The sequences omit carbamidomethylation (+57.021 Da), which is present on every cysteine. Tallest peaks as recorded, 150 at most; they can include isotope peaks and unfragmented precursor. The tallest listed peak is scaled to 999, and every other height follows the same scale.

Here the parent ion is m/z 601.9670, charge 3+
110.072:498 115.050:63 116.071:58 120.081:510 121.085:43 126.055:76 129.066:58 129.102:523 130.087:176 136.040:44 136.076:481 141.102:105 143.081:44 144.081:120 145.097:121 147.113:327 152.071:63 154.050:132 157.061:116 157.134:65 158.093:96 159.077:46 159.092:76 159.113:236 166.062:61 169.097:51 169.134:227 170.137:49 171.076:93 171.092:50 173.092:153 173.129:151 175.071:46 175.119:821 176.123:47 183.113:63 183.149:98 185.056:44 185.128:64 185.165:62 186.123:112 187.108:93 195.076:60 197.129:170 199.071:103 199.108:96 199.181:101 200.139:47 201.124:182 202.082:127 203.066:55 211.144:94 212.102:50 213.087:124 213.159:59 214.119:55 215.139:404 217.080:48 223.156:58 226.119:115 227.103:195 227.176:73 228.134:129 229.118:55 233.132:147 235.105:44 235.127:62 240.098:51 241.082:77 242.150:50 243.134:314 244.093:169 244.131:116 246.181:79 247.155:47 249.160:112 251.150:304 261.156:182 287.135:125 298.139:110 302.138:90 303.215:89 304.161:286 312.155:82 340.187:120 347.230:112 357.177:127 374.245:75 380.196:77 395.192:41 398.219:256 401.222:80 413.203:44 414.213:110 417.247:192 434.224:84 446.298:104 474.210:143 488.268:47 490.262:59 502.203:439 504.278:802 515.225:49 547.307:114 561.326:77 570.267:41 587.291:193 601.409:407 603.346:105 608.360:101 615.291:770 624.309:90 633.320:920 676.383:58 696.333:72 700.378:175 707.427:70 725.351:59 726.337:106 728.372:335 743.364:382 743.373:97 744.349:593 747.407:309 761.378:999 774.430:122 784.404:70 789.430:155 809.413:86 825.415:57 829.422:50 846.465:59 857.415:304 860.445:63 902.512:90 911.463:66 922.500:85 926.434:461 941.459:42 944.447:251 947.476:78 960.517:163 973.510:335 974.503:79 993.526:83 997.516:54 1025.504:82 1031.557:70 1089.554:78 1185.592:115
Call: SNYHLLESVQESLER
How sure: near certain
Mods: none
Calculated mass: 1802.8799 Da
Precursor error: -0.4 ppm
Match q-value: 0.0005
Observed mass: 1802.879 Da
Termini: one end was not made by the enzyme
Residues whose order the peaks leave open: S1-N2, Y3-H4
Annotation: immonium H 110.072 | immonium Y 136.076 | y1-NH3 158.093 | int. SV-CO 159.113 | int. SV-H2O 169.097 | int. SL-CO 173.129 | y1 175.119 | y1 isotope 176.123 | int. SL-H2O 183.113 | b2-NH3 185.056 | int. SV 187.108 | int. ES-H2O 199.071 | int. LL-CO 199.181 | int. VQ-CO 200.139 | int. SL 201.124 | b2 202.082 | int. LE-CO 215.139 | int. ES 217.080 | int. HL-CO 223.156 | int. LL 227.176 | int. VQ 228.134 | int. LE 243.134 | y4-NH3++ 244.131 | int. HL 251.150 | y2-NH3 287.135 | y2 304.161 | int. VQE 357.177 | int. YHL 414.213 | y3 417.247 | a4 474.210 | b4 502.203 | y4 504.278 | a5 587.291 | b5 615.291 | y5 633.320 | a6 700.378 | b6 728.372 | y6-H2O 743.364 | y6-NH3 744.349 | y6 761.378 | a7 829.422 | b7 857.415 | y7 860.445 | b8-H2O 926.434 | b8 944.447 | y8 947.476 | b9-H2O 1025.504

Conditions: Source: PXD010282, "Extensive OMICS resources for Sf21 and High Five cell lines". Species in the dataset: Spodoptera frugiperda and Trichoplusia ni. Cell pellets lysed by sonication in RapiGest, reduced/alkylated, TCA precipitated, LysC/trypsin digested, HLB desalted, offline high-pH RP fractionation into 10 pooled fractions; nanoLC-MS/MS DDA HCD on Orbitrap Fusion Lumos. Recorded for this sample: strain: Sf21; material: cells; extract: tryptic peptides, high pH reversed-phase prefractionated; method: MaxQuant Andromeda peak list, HCD FTMS. The peptides result from digestion with trypsin. The software merged each recognised isotope cluster into one peak at charge 1.